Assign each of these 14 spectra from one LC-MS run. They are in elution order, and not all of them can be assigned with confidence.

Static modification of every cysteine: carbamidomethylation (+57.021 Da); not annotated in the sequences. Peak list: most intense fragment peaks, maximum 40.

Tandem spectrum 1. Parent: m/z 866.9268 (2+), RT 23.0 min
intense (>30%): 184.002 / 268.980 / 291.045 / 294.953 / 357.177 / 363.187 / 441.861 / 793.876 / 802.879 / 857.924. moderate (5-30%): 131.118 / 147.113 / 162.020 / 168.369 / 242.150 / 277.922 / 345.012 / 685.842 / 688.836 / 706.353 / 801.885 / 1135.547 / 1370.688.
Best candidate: LQDLQGEKDALHSEK + a sodium ion in place of a proton (+21.982 Da) (site open) (40%)
Measured neutral mass: 1731.839 Da
Fragment ions:
147.113: y1
242.150: b2
357.177: b3
363.187: y3
685.842: b12++
688.836: y12++
793.876: b14++
801.885: y14-NH3++
857.924: precursor-H2O++
1135.547: y10
1370.688: b12

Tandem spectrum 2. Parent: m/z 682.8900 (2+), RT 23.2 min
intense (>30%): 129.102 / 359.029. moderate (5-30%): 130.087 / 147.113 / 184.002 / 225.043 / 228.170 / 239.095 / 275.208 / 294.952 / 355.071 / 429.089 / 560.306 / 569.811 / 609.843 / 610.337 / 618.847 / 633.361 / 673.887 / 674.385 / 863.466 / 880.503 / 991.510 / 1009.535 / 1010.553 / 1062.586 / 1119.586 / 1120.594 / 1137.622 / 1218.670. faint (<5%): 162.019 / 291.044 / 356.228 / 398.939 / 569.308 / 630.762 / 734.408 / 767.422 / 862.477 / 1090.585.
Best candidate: VKQELLEEVKK, carrying a sodium ion in place of a proton (+21.982 Da) at an undetermined site (90%)
Measured neutral mass: 1363.765 Da
Fragment ions:
129.102: y1-H2O
130.087: y1-NH3
147.113: y1
228.170: b2
275.208: y2
356.228: b3
560.306: y9-H2O++
569.308: y9++
609.843: b10++
633.361: y10++
673.887: precursor-H2O++
674.385: precursor-NH3++
767.422: y6
862.477: b7
880.503: y7
991.510: b8
1009.535: y8
1062.586: a9
1090.585: b9
1119.586: y9-H2O
1120.594: y9-NH3
1137.622: y9
1218.670: b10

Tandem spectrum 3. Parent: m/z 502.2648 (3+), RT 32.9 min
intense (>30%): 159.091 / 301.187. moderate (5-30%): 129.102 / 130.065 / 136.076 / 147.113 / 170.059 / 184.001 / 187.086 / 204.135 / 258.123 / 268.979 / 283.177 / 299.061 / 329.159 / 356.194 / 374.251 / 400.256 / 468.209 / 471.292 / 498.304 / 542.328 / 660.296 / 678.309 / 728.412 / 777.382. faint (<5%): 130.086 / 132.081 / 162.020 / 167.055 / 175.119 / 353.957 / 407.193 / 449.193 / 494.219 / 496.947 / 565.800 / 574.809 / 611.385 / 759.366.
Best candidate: YKDSPSVWAAVPGK (99%)
Monoisotopic mass: 1503.7722 Da | Share of listed intensity explained: 71% | Cleavages seen: 10 of 13 | Measured neutral mass: 1503.773 Da | Specificity: one end was not made by the enzyme
Fragment ions:
129.102: y1-H2O
130.086: y1-NH3
136.076: imm. Y
147.113: y1
159.091: imm. W
204.135: y2
258.123: int. WA
283.177: y3-H2O
301.187: y3
329.159: int. WAA
356.194: y7-NH3++
400.256: y4
407.193: b3
471.292: y5
494.219: b4
542.328: y6
660.296: b6-H2O
678.309: b6
728.412: y7
759.366: b7-H2O
777.382: b7

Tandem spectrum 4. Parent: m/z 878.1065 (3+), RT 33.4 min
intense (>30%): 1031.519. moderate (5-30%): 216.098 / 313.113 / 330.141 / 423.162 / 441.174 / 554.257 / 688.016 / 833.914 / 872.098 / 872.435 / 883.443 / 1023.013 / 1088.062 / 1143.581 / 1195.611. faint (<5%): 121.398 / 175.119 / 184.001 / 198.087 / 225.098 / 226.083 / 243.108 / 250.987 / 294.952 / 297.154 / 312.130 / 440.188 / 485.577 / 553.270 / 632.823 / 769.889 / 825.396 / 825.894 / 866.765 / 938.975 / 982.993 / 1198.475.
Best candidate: unidentified
Measured neutral mass: 2631.298 Da

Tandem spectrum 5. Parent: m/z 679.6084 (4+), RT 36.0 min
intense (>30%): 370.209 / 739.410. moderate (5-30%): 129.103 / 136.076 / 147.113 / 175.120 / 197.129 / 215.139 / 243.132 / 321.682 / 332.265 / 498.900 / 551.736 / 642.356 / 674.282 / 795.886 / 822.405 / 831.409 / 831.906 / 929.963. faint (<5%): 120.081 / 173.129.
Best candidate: ELEDAKKEM(ox)ASLSAAAITVPPSVPSR as its M+2 isotope (60%)
Measured neutral mass: 2714.404 Da (M+2 peak)
Fragment ions:
175.120: y1
197.129: int. VP
215.139: a2
243.132: b2
321.682: y6++
370.209: y7++
642.356: y6
739.410: y7
795.886: b15++
822.405: b16-H2O++
831.409: b16++
831.906: b16++ M+1
929.963: b18-NH3++

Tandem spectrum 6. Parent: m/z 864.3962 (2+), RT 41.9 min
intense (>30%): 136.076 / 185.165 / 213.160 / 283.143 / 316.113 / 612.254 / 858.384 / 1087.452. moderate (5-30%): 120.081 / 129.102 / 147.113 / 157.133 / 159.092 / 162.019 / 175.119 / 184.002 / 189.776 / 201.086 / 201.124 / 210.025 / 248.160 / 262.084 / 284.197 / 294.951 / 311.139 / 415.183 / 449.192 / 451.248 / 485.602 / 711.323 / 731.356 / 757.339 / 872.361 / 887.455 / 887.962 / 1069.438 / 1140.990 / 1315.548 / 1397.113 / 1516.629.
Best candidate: LVAEDLSQDCFW(ox)TK (75%)
Measured neutral mass: 1726.778 Da
Fragment ions:
120.081: imm. F
129.102: y1-H2O
147.113: y1
159.092: imm. W
185.165: a2
201.086: int. AE
201.124: int. LS
213.160: b2
248.160: y2
284.197: b3
316.113: int. AED
415.183: int. VAED
757.339: y5
872.361: y6
1069.438: y8-H2O
1087.452: y8

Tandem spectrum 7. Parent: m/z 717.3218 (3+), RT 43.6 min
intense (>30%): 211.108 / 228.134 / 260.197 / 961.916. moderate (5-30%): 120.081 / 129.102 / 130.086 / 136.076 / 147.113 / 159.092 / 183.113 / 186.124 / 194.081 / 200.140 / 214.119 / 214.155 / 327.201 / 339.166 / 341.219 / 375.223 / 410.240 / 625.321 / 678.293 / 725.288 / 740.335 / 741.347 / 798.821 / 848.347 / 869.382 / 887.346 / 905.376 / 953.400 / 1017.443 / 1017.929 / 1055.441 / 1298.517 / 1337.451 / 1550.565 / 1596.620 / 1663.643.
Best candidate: VQLNVFDEQGEEDSYDLK + a sodium ion in place of a proton (+21.982 Da) (site open) (90%)
Measured neutral mass: 2148.944 Da
Fragment ions:
120.081: imm. F
129.102: y1-H2O
130.086: y1-NH3
136.076: imm. Y
147.113: y1
186.124: int. NV-CO
200.140: a2
211.108: b2-NH3
214.119: int. NV
228.134: b2
260.197: y2
327.201: int. LNV
341.219: b3
375.223: y3
625.321: y5
725.288: y12++
798.821: y13++
848.347: y14++
869.382: y7
905.376: y15++
953.400: y16-NH3++
961.916: y16++
1017.443: y17-NH3++
1055.441: y9
1596.620: y13

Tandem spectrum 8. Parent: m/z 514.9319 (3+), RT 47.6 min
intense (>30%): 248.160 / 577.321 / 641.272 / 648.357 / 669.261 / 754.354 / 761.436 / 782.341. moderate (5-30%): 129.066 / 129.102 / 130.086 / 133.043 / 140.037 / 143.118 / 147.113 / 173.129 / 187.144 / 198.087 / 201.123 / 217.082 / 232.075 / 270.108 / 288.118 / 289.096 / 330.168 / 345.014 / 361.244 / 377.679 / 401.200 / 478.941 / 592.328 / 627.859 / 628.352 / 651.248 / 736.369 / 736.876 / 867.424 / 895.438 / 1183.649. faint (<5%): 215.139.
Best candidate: no confident match
Measured neutral mass: 1541.774 Da

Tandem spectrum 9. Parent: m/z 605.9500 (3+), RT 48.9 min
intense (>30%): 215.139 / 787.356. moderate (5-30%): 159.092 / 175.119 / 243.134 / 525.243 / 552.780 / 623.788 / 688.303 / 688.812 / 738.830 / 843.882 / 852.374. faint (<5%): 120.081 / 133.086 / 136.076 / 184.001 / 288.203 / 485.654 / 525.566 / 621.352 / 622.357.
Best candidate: IEPTELSENCFWLR plus a sodium ion in place of a proton (+21.982 Da), site not determined (90%)
Measured neutral mass: 1814.828 Da
Fragment ions:
120.081: imm. F
159.092: imm. W
175.119: y1
215.139: a2
243.134: b2
288.203: y2
525.243: y12+++
621.352: y4
623.788: y9++
688.303: y10++
738.830: y11++
787.356: y12++

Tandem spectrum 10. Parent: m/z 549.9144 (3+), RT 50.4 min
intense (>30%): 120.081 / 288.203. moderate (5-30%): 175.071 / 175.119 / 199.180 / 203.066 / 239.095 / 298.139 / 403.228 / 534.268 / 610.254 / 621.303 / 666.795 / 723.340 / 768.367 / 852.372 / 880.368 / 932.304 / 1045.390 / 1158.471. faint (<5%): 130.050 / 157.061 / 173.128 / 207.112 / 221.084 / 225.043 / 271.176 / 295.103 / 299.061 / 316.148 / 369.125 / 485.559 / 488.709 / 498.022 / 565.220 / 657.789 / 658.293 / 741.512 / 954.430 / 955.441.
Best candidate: DSLLQDGEFSMDLR plus a sodium ion in place of a proton (+21.982 Da), site not determined (90%)
Measured neutral mass: 1646.721 Da
Fragment ions:
120.081: imm. F
175.071: a2
175.119: y1
203.066: b2
271.176: y2-NH3
288.203: y2
298.139: b3-H2O
316.148: b3
403.228: y3
488.709: y8++
534.268: y4
610.254: y10++
621.303: y5
657.789: y11-H2O++
658.293: y11-NH3++
666.795: y11++
723.340: y12++
768.367: y6
852.372: a8
880.368: b8

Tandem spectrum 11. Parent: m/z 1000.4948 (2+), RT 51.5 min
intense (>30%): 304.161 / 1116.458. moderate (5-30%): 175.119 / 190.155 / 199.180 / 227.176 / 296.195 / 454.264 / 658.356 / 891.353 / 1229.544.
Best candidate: LLSALCILPQPEDMN(deam)ER (90%)
Monoisotopic mass: 1998.9754 Da | Share of listed intensity explained: 93% | Cleavages seen: 7 of 16 | Measured neutral mass: 1998.975 Da
Fragment ions:
175.119: y1
199.180: a2
227.176: b2
296.195: b3-H2O
304.161: y2
658.356: b6
891.353: y7
1116.458: y9
1229.544: y10

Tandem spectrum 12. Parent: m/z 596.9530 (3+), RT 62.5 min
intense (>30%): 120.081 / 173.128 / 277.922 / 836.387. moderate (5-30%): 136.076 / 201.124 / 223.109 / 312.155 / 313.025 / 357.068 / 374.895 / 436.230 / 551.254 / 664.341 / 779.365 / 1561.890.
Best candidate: TVSIEEFFGDLN(deam)NFR (90%)
Monoisotopic mass: 1787.8366 Da | Share of listed intensity explained: 72% | Cleavages seen: 6 of 14 | Measured neutral mass: 1787.837 Da
Fragment ions:
120.081: imm. F
173.128: a2
201.124: b2
436.230: y3
551.254: y4
664.341: y5
779.365: y6
836.387: y7

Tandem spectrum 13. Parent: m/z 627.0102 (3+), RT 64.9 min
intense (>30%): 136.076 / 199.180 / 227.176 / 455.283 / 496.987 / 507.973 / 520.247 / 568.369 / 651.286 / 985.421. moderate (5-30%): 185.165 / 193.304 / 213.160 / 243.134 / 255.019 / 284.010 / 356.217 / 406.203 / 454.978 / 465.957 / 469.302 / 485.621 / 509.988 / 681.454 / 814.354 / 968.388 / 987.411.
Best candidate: LLELVLLVGNYMNSGSR as its M+1 isotope (99%)
Monoisotopic mass: 1877.0081 Da | Share of listed intensity explained: 74% | Cleavages seen: 10 of 16 | Measured neutral mass: 1878.009 Da (M+1 peak)
Fragment ions:
136.076: imm. Y
185.165: int. LV-CO
199.180: a2
213.160: int. LV
227.176: b2
243.134: int. LE
356.217: b3
406.203: y4
455.283: int. LELV
469.302: b4
520.247: y5
568.369: b5
651.286: y6
681.454: b6
814.354: y7
968.388: y9-NH3
985.421: y9

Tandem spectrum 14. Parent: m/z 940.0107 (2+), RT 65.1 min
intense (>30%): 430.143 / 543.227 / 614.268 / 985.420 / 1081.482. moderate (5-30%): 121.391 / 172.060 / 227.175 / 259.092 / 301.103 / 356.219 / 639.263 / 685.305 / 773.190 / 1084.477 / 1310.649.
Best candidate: LLELVLLVGNYMNSGSR as its M+1 isotope (90%)
Monoisotopic mass: 1877.0081 Da | Share of listed intensity explained: 26% | Cleavages seen: 5 of 16 | Measured neutral mass: 1878.007 Da (M+1 peak)
Fragment ions:
227.175: b2
356.219: b3
985.420: y9
1084.477: y10
1310.649: y12

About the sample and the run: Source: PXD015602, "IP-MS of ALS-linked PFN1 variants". Material from Homo sapiens was analysed. The proteins were cleaved with trypsin. Acquisition details: instrument Q Exactive, fragmentation HCD.